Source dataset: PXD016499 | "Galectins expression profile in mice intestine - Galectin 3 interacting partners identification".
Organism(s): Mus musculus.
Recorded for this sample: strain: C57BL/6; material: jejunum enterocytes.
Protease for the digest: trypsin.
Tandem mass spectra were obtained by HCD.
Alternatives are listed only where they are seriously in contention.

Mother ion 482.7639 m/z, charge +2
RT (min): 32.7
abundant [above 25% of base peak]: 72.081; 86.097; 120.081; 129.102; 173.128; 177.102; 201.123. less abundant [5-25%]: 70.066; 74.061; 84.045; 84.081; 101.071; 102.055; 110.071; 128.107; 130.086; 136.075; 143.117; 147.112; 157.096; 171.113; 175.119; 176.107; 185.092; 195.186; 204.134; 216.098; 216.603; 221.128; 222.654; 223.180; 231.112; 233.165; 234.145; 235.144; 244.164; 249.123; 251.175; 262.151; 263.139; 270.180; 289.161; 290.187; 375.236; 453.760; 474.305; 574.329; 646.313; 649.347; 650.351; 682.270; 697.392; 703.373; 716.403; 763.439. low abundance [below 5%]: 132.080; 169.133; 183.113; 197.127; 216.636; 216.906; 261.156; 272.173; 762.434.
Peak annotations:
- y1 +R, 175.119
- y2 +S, 262.151
- y3 +I, 375.236
- y4 +V, 474.305
- y6 +NQ, 716.403
- b2 +FT, 249.123
- b6, 703.373
- b2-H2O, 231.112
- a2, 221.128
- immonium V, 72.081
- immonium T, 74.061
- immonium Q-NH3, 84.045
- immonium L/I, 86.097
- immonium Q, 101.071
- immonium F, 120.081
Rank 1: FTNQVISR
Confidence in the match: 99%
Calculated mass: 963.5138 Da | Error: -0.6 ppm | Bond coverage: 5 of 7 | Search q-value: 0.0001 | Protein match: Calpain-13 (Capn13, Q3UW68) | Residues: 348-355 | Neutral mass: 963.513 Da | Residues whose order the peaks leave open: F1-T2, N3-Q4